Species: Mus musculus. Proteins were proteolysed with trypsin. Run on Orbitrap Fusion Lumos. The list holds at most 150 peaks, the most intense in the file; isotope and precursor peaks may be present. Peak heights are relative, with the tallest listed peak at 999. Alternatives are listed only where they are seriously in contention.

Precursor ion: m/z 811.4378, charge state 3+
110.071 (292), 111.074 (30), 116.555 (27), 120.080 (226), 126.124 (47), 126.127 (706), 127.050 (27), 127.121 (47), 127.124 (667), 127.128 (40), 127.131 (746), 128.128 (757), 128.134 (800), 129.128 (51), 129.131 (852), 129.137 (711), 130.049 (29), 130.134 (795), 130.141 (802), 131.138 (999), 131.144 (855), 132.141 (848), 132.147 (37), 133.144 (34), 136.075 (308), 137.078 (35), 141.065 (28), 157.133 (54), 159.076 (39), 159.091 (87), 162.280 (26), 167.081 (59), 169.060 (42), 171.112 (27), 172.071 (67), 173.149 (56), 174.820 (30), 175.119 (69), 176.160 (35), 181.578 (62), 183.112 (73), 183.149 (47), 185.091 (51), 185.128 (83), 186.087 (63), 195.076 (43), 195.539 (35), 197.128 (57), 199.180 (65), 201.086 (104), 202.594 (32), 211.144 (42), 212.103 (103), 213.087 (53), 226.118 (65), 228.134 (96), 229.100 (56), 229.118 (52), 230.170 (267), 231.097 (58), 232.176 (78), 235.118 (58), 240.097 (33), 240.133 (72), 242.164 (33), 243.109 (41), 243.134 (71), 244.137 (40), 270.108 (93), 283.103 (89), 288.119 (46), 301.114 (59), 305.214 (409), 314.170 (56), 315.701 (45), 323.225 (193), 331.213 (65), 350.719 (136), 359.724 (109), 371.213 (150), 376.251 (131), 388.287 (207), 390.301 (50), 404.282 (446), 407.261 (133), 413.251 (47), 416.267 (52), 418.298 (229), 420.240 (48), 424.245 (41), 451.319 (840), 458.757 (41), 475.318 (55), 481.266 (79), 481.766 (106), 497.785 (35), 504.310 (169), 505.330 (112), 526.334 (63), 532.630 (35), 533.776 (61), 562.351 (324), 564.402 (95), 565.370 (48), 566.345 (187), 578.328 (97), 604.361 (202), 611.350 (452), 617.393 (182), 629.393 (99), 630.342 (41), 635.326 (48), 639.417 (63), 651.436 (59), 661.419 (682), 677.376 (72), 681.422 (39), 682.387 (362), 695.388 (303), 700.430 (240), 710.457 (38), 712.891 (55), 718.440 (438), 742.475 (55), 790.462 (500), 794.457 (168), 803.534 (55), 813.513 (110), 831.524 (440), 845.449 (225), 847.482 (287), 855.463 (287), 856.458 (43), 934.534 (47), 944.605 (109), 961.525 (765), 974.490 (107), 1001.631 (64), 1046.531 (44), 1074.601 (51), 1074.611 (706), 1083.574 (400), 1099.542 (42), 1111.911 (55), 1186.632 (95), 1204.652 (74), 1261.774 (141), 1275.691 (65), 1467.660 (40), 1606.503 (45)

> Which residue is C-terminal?
Lysine [K].

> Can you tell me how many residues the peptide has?
It contains 17 residues.

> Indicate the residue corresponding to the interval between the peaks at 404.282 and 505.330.
The distance between the peaks is 101.048, which fits the residue mass of threonine (T), 101.048.

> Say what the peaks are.
451.319 [y1], 611.350 [y2], 682.387 [y3], 845.449 [y4], 974.490 [y5], 404.282 [b1], 505.330 [b2], 562.351 [b3], 661.419 [b4], 790.462 [b5], 847.482 [b6], 961.525 [b7], 1074.611 [b8], 1186.632 [b9-NH3], 283.103 [internal EGN-H2O], 301.114 [internal EGN], 314.170 [internal LEA], 136.075 [Imm-Y], 305.214 [cleaved tag], 126.124 [reporter], 126.127 [reporter], 127.121 [reporter], 127.124 [reporter], 127.128 [reporter], 127.131 [reporter], 128.128 [reporter], 128.134 [reporter], 129.128 [reporter], 129.131 [reporter], 129.137 [reporter], 130.134 [reporter], 130.141 [reporter], 131.138 [reporter], 131.144 [reporter], 132.141 [reporter], 132.147 [reporter], 133.144 [reporter], 137.078 [Imm-Y iso1]

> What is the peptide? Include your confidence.
(tmtpro)-VTGVEGNLEALAEYAC(cam)K(tmtpro), confident

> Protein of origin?
Alpha-catulin (Ctnnal1, O88327), residues 422 to 438.

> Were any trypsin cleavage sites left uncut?
It has none.

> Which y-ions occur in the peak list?
y1, y2, y3, y4 and y5.

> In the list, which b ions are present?
b1, b2, b3, b4, b5, b6, b7 and b8.